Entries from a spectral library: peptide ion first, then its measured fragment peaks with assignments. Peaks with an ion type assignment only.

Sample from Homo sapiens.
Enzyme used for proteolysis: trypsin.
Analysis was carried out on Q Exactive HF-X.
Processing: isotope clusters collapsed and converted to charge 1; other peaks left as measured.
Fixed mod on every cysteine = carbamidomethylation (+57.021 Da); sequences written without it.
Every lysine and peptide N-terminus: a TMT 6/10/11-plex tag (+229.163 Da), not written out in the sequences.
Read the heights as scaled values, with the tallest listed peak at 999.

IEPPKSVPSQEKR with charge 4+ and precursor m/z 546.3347
101.071 / 47 = imm(Q)
102.055 / 99 = imm(E)
112.087 / 47 = imm(R-NH3)
158.093 / 45 = y1-NH3
175.120 / 318 = y1
230.171 / 999 = tag ion
315.261 / 113 = a1
343.256 / 189 = b1
444.303 / 57 = a2
472.298 / 360 = b2
487.286 / 44 = y6^2
532.379 / 221 = y2
542.084 / 33 = prec-NH3^4
569.352 / 43 = b3
973.567 / 67 = y6
1023.664 / 119 = b5
1082.704 / 38 = a6
1110.696 / 192 = b6
1159.671 / 41 = y8
1181.770 / 105 = a7
1209.765 / 158 = b7
1613.979 / 38 = y10
1694.021 / 37 = y11-NH3
1711.033 / 86 = y11
Confidence in the match: high

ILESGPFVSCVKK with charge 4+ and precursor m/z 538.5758
102.055 / 54 = imm(E)
120.081 / 91 = imm(F)
155.082 / 40 = int. GP
217.134 / 157 = int. PF-CO
230.171 / 470 = tag ion
245.129 / 63 = int. PF
315.260 / 95 = a1
343.255 / 248 = b1
376.277 / 222 = y1
456.340 / 237 = b2
557.386 / 51 = a3
585.379 / 291 = b3
654.404 / 168 = b4-H2O
672.415 / 148 = b4
701.441 / 32 = a5
711.426 / 145 = b5-H2O
729.437 / 567 = b5
733.535 / 124 = y2
826.490 / 32 = b6
832.604 / 170 = y3
945.563 / 32 = a7
973.559 / 35 = b7
992.634 / 225 = y4
1079.667 / 999 = y5
1178.736 / 487 = y6
1325.805 / 269 = y7
Confidence in the match: high

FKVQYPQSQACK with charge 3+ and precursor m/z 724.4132
101.071 / 59 = imm(Q)
136.076 / 108 = imm(Y)
230.171 / 906 = tag ion
313.152 / 48 = int. PQS
376.277 / 412 = y1
377.240 / 60 = b1
536.308 / 210 = y2
607.346 / 233 = y3
706.504 / 75 = a2
734.499 / 207 = b2
735.405 / 80 = y4
805.573 / 145 = a3
822.437 / 235 = y5
833.566 / 231 = b3
933.471 / 46 = y6-NH3
950.494 / 38 = y6
961.627 / 999 = b4
1047.549 / 290 = y7
1096.696 / 435 = a5
1124.691 / 456 = b5
1321.808 / 91 = a7
1349.803 / 125 = b7
1436.834 / 52 = b8
Confidence in the match: high